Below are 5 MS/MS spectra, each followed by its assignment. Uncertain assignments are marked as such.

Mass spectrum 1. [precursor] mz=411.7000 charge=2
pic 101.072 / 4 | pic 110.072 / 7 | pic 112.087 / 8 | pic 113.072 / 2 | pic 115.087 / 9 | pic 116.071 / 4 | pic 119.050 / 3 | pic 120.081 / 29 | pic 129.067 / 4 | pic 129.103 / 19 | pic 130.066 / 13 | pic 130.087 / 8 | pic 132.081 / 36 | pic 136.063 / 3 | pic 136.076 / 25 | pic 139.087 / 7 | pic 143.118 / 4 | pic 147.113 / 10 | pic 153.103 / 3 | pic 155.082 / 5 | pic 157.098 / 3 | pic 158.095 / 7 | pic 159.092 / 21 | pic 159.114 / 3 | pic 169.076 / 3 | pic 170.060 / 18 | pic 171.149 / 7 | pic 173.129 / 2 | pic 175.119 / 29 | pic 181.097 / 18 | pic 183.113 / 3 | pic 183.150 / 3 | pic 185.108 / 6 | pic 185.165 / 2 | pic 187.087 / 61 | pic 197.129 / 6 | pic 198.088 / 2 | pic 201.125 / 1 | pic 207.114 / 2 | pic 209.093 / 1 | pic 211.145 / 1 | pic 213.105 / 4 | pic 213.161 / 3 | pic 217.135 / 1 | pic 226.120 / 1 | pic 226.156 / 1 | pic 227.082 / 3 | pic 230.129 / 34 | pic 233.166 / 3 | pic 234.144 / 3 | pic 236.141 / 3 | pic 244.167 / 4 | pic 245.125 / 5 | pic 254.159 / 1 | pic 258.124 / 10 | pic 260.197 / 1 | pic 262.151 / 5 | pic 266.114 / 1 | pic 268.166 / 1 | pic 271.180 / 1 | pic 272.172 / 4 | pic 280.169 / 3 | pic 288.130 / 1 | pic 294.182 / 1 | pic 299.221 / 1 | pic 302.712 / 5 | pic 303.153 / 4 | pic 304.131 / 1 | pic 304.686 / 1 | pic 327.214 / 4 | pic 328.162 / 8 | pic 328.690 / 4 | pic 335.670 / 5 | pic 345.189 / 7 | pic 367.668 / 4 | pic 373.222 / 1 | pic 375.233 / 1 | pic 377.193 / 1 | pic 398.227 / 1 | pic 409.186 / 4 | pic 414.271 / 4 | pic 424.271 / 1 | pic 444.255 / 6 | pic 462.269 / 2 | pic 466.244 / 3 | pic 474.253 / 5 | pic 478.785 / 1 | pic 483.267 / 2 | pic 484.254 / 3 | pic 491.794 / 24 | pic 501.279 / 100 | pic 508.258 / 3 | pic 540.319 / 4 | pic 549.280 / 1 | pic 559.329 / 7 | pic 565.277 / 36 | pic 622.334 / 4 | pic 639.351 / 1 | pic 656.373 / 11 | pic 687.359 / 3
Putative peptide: AWGVM(ox)SR
Assignment confidence: 0.99
Competing matches: none in contention
Elemental formula: C35H55N11O10S | Mass error: +0.0 ppm
Peaks accounted for: imm. R-NH3 (112.087) | y1-NH3 (158.095) | imm. W (159.092) | y1 (175.119) | a2 (230.129) | y2-NH3 (245.125) | b2 (258.124) | y2 (262.151) | internal-GVM(ox) (304.131) | y3-CH4SO (345.189) | y6-NH3^2+ (367.668) | y3 (409.186) | y4-CH4SO (444.255) | y5-CH4SO (501.279) | y4 (508.258) | y5 (565.277) | y6-CH4SO (687.359)

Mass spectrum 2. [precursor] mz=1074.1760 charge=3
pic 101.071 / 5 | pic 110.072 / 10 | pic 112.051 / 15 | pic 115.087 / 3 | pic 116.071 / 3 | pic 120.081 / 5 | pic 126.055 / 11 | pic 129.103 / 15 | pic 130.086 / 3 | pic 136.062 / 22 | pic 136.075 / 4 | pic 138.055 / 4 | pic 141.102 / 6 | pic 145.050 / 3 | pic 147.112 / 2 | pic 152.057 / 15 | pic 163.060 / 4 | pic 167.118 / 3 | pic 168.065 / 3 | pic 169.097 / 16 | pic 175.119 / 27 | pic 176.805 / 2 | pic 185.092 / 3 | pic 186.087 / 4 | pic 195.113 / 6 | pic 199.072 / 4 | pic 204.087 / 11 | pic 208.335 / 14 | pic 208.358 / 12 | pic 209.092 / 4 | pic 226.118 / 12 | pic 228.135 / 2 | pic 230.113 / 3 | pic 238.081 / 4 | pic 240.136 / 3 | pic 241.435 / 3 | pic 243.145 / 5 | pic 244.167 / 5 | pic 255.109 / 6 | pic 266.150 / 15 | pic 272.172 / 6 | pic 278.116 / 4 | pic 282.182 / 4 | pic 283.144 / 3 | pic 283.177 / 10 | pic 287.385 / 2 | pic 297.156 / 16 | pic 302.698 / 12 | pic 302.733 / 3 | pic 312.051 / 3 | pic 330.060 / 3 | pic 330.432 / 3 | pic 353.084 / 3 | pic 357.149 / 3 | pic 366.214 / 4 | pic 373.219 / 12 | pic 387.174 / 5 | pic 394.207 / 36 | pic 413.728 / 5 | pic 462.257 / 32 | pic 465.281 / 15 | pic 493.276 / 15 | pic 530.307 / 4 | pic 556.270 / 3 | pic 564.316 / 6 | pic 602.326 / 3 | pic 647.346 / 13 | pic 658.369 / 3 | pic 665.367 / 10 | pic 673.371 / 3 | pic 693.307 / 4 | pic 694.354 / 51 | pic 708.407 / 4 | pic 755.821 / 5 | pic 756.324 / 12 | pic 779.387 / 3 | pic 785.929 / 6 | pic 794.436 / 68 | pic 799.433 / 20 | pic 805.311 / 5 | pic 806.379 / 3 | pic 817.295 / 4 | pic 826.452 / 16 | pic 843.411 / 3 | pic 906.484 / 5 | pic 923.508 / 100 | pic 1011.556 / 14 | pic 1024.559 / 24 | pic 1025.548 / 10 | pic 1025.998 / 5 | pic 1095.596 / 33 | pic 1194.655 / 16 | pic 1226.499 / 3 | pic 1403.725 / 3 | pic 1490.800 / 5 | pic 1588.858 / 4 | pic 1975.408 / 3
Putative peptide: KNS(ph)TLS(ph)ITSNANNQPPAQVATPPAQQQVR
Assignment confidence: 0.25
Competing matches: KNST(ph)LS(ph)ITSNANNQPPAQVATPPAQQQVR - 0.15; KNS(ph)T(ph)LSITSNANNQPPAQVATPPAQQQVR - 0.10; KNS(ph)TLSITS(ph)NANNQPPAQVATPPAQQQVR - 0.10
The site of the modification is ambiguous.
Peaks accounted for under the best match: imm. Q (101.071) | y1 (175.119) | b2-NH3 (226.118) | b2 (243.145) | internal-PPA (266.150) | internal-PAQ (297.156) | internal-NNQ (357.149) | internal-QPPA (394.207) | y7^2+ (413.728) | y8^2+ (462.257) | internal-PPAQV (493.276) | y4 (530.307) | internal-PPAQVA (564.316) | y5 (658.369) | b6-H3PO4 (693.307) | y15-NH3^2+ (785.929) | y15^2+ (794.436) | b7-H3PO4 (806.379) | y7 (826.452) | y8-NH3 (906.484) | y8 (923.508) | y9 (1024.559) | y10 (1095.596) | y11 (1194.655) | y14 (1490.800)

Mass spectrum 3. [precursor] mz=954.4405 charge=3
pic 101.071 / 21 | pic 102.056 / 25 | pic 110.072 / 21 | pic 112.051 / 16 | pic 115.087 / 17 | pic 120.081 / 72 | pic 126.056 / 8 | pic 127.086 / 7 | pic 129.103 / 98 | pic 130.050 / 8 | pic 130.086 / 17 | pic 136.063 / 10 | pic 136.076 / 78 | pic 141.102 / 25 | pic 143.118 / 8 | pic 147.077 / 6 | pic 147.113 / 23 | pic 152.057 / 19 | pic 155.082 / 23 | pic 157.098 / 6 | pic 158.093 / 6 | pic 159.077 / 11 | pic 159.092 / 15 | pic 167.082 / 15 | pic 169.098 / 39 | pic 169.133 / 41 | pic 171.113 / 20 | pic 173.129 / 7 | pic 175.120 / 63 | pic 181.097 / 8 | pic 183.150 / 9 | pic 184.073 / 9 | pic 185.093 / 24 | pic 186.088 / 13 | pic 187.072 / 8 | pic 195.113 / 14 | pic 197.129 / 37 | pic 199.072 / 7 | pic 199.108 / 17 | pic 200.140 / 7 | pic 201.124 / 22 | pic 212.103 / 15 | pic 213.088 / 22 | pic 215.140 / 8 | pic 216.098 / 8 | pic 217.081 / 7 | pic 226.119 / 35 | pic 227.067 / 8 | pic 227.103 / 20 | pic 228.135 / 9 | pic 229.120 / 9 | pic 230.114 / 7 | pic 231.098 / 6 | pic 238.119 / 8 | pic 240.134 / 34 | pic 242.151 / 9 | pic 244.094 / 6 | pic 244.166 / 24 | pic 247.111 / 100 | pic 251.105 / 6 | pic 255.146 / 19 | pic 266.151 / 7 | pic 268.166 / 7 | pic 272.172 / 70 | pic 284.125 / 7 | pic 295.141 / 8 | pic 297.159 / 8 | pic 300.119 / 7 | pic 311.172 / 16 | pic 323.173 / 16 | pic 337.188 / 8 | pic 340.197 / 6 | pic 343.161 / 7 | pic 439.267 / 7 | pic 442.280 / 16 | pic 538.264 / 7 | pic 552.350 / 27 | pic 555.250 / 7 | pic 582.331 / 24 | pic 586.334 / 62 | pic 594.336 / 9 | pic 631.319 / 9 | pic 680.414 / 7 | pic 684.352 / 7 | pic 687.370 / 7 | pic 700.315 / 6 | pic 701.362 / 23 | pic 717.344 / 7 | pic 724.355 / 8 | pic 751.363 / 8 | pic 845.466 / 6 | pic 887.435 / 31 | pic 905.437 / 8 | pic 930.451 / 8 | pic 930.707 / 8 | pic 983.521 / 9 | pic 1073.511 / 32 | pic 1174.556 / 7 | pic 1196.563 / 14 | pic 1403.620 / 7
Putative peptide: KQVT(ph)IGATTTDYVDNTGEWDGSGLPR
Assignment confidence: 0.65
Competing matches: KQVTIGAT(ph)TTDYVDNTGEWDGSGLPR - 0.20; KQVTIGATT(ph)TDYVDNTGEWDGSGLPR - 0.05
The site of the modification is ambiguous.
Peaks accounted for under the best match: imm. Q (101.071) | imm. E (102.056) | b2-H2O^2+ (120.081) | imm. Y (136.076) | y1-NH3 (158.093) | imm. W (159.092) | y1 (175.120) | internal-GAT-H2O (212.103) | internal-GAT (230.114) | b2-NH3 (240.134) | internal-IGA (242.151) | y2-NH3 (255.146) | internal-GLP (268.166) | y2 (272.172) | b4-H3PO4 (439.267) | y4 (442.280) | b5-H3PO4 (552.350) | y6 (586.334) | b7-H3PO4 (680.414) | y7 (701.362) | y8 (887.435) | y10 (1073.511) | y11 (1174.556) | b11 (1196.563) | y13 (1403.620)

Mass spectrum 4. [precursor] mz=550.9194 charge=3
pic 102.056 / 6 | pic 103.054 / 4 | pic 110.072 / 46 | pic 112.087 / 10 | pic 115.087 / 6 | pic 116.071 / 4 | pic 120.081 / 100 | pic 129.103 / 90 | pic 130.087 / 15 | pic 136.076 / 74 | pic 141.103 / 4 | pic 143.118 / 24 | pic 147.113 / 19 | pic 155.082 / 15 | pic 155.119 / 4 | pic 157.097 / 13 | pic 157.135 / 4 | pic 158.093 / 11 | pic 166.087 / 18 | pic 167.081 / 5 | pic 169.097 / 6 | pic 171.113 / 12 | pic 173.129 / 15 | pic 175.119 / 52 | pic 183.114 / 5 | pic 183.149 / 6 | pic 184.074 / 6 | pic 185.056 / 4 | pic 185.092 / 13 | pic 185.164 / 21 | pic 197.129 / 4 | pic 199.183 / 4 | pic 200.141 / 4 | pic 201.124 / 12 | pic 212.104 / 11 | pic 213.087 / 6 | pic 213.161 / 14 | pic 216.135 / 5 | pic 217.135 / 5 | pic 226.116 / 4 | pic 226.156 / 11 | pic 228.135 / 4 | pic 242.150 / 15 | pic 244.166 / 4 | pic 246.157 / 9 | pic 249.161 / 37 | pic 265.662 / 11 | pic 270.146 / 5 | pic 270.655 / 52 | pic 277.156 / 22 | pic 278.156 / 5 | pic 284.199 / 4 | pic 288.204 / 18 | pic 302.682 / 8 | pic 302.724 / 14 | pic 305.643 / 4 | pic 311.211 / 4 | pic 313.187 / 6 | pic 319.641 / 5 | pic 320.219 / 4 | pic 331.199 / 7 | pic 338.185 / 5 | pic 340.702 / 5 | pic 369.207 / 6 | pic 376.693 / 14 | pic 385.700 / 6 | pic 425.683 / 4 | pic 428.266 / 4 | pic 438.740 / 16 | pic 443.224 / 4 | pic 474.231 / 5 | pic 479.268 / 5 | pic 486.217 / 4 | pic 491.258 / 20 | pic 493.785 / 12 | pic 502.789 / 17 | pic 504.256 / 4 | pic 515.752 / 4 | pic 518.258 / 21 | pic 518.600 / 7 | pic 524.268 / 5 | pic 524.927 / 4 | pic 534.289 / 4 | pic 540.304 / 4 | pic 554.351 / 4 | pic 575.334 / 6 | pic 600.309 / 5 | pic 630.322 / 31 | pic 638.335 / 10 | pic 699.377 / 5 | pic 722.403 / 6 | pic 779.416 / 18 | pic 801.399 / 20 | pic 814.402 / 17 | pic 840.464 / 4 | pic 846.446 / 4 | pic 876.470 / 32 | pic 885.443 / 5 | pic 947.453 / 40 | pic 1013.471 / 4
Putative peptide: SGRRT(ph)PDYFGSTAR
Assignment confidence: 0.70
Competing matches: S(ph)GRRTPDYFGSTAR - 0.20
The site of the modification is ambiguous.
Peaks accounted for under the best match: imm. R-NH3 (112.087) | imm. F (120.081) | imm. Y (136.076) | y1-NH3 (158.093) | y1 (175.119) | y2 (246.157) | b5-H3PO4^2+ (270.655) | b5^2+ (319.641) | b7-H3PO4^2+ (376.693) | b7^2+ (425.683) | y5-NH3 (474.231) | y5 (491.258) | p-H3PO4^3+ (518.258) | b5-H3PO4 (540.304) | y6 (638.335) | y7 (801.399) | y9 (1013.471)

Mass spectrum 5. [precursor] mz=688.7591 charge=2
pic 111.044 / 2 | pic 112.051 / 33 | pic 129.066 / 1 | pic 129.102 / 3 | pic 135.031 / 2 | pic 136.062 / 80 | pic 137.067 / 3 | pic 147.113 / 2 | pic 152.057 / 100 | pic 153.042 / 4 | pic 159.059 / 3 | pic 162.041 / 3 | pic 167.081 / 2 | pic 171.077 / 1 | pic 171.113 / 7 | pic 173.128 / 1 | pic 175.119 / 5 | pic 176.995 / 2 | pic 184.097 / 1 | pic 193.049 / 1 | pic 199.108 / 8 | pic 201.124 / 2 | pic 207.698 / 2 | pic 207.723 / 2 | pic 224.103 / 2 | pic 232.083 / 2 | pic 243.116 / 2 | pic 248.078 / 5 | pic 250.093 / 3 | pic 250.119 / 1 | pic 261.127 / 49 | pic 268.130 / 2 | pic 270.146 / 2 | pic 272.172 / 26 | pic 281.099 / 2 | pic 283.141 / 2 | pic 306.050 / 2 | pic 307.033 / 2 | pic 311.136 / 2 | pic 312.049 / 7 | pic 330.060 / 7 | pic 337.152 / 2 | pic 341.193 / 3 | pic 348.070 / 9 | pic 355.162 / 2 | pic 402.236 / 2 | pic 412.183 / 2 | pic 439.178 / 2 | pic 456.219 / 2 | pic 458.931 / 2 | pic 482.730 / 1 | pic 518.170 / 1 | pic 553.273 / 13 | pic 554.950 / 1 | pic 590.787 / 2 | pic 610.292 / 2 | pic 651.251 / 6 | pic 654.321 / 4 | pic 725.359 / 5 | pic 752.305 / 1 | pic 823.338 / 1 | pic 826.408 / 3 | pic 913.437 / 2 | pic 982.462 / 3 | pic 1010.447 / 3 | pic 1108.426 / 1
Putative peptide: TPS(ph)STATPDS(ph)PR
Assignment confidence: 0.70
Competing matches: T(ph)PSSTATPDS(ph)PR - 0.25
The site of the modification is ambiguous.
Peaks accounted for under the best match: a2 (171.113) | y1 (175.119) | b2 (199.108) | b3-H3PO4 (268.130) | internal-ATP (270.146) | y2 (272.172) | y3-H3PO4 (341.193) | b4-H3PO4 (355.162) | y4-H3PO4 (456.219) | y5-H3PO4 (553.273) | y5 (651.251) | y6-H3PO4 (654.321) | y6 (752.305) | y8-H3PO4 (826.408) | y9-H3PO4 (913.437)

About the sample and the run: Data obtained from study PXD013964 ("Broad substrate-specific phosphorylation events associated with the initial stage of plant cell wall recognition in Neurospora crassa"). The sample comes from Neurospora crassa. Proteins were digested with trypsin. Spectra were acquired on Q Exactive.